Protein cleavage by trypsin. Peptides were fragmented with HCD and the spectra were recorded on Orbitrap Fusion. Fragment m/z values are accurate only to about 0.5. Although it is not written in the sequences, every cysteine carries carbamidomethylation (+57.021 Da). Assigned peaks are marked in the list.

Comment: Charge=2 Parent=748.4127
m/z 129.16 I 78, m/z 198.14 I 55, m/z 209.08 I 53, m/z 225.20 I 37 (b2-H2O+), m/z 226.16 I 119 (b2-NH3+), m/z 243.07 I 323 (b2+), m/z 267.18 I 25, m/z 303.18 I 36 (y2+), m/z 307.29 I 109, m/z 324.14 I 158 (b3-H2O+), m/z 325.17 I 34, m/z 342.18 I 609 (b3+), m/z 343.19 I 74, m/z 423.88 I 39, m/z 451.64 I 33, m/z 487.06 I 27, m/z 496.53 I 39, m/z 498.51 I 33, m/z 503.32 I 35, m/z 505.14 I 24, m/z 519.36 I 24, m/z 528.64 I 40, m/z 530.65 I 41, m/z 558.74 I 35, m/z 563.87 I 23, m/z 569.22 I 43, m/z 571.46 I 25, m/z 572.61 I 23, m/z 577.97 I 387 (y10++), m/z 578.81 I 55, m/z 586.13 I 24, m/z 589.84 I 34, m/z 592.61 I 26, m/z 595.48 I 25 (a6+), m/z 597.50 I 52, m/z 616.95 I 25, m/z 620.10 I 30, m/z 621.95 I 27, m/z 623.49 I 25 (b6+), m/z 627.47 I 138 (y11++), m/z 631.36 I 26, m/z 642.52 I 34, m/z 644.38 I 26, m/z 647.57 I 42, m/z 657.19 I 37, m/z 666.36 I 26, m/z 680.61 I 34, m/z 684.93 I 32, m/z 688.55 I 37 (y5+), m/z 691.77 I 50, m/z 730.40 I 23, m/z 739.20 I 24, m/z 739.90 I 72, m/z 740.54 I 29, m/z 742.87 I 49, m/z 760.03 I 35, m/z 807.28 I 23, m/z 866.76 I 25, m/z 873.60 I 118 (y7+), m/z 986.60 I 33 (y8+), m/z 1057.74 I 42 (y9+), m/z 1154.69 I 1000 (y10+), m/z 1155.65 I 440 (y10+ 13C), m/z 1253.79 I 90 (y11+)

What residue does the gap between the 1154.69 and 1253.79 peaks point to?
The gap equals 99.10 and corresponds to valine (V), which has a residue mass of 99.07.

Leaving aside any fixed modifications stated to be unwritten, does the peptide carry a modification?
Nope.

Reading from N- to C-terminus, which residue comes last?
Arginine, i.e. R.

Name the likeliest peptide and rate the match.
{"NKVPALNACPQKR": "99%"}

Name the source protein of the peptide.
Small ribosomal subunit protein uS12 (rpsL, A9W4P6), residues 19 to 31.